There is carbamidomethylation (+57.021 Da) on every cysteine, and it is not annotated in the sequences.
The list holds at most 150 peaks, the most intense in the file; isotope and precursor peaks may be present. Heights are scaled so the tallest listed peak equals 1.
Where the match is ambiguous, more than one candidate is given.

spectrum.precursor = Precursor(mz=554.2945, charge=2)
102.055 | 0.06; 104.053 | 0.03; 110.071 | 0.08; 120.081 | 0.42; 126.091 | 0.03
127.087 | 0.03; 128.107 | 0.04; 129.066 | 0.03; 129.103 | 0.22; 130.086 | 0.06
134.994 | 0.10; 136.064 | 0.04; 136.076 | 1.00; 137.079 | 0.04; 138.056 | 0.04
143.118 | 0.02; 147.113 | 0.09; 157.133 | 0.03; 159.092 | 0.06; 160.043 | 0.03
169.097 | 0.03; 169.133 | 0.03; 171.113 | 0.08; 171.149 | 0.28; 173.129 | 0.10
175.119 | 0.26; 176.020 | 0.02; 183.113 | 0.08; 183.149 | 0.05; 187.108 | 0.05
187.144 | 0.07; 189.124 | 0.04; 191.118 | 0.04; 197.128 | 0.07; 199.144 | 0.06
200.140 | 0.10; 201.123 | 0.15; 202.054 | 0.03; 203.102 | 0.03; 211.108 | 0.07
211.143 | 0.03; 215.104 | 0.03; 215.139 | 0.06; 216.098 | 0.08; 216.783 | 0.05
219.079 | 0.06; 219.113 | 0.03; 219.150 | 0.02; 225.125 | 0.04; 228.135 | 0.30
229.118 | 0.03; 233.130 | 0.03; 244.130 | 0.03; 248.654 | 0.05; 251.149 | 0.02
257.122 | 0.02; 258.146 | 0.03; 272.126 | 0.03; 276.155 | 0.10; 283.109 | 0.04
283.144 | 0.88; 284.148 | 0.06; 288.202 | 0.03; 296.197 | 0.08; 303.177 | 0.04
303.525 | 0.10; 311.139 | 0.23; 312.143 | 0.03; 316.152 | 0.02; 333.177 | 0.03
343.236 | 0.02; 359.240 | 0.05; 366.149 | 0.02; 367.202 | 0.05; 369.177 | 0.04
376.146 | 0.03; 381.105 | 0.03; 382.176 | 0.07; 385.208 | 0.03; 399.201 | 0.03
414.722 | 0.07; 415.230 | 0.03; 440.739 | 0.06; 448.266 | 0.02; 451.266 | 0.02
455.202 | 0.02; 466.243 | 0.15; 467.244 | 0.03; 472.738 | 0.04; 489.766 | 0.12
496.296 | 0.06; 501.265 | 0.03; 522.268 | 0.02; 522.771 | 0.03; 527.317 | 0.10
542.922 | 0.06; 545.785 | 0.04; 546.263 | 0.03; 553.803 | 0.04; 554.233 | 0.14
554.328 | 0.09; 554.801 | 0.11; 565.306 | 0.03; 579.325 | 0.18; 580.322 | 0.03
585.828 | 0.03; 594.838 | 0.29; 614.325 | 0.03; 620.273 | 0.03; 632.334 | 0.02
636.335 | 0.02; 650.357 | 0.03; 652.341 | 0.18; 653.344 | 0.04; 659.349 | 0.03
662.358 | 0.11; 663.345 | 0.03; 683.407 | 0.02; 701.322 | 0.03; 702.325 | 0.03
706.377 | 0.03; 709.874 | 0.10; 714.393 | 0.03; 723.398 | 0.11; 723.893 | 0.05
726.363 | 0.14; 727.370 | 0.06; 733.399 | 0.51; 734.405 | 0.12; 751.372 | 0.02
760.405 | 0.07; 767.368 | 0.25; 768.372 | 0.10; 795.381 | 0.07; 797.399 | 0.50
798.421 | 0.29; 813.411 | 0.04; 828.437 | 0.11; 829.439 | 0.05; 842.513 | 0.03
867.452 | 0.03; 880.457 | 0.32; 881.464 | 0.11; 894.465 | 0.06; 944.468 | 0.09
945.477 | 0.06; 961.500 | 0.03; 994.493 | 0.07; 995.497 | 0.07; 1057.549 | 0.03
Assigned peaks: 136.076 (Y immonium), 137.079 (Y immonium iso1), 175.119 (y1), 200.140 (a2), 211.108 (b2-NH3), 228.135 (b2), 288.202 (y2), 316.152 (int(IDS)), 451.266 (y3), 545.785 (prec-NH3++), 565.306 (y4), 652.341 (y5), 653.344 (y5 iso1), 767.368 (y6), 768.372 (y6 iso1), 880.457 (y7), 881.464 (y7 iso1), 994.493 (y8), 995.497 (y8 iso1)
Putative peptide: LNIDSNYIR (firm)
PTMs: none; Chemical formula: C48H78N14O16; Error: +2.2 ppm; Intensity explained: 23%; Cleavages seen: 8 of 8; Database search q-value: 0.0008; Neutral mass: 1106.574 Da; Stretches of unproven order: none
Likely interfering peptide: YFAM(ox)LYQR (2+, m/z 554.27): 303.177 (y2), 311.139 (b2), 382.176 (b3), 466.243 (y3), 579.325 (y4), 726.363 (y5), 797.399 (y6), 944.468 (y7)

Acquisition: organism=Cohnella sp. Sample details: strain: 56 VKM B-36720; genome: JAZDQE000000000; material: culture supernatant (secretome); extract: in-gel tryptic digest. The protein sample was treated with trypsin for digestion. The mass spectrometer used was Q Exactive HF, with HCD as the fragmentation method.